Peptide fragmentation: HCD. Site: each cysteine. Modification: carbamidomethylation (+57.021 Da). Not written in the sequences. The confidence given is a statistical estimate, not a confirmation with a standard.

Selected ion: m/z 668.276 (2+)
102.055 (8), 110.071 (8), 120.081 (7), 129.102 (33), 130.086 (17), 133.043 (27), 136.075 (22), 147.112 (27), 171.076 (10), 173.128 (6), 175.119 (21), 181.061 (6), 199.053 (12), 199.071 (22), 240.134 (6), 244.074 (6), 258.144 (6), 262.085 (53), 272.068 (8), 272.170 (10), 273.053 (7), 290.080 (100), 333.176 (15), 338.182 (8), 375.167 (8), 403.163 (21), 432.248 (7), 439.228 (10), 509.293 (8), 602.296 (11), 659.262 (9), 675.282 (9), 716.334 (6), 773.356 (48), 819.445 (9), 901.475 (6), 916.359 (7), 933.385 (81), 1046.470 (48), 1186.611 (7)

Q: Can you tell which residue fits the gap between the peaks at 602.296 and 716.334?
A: Gap: 114.038 | Match: asparagine (N) | Residue mass: 114.043

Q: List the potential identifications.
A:
  CEICGNYTYR (confidence 99%)

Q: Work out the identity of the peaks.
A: 175.119 y1; 338.182 y2; 439.228 y3; 602.296 y4; 716.334 y5; 773.356 y6; 933.385 y7; 1046.470 y8; 290.080 b2; 403.163 b3; 916.359 y7-NH3; 272.068 b2-H2O; 133.043 a1; 262.085 a2; 375.167 a3; 102.055 Imm-E; 136.075 Imm-Y

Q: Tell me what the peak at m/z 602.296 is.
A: At m/z 602.296: y4, corresponding to the last 4 residues (YTYR), charge 1+.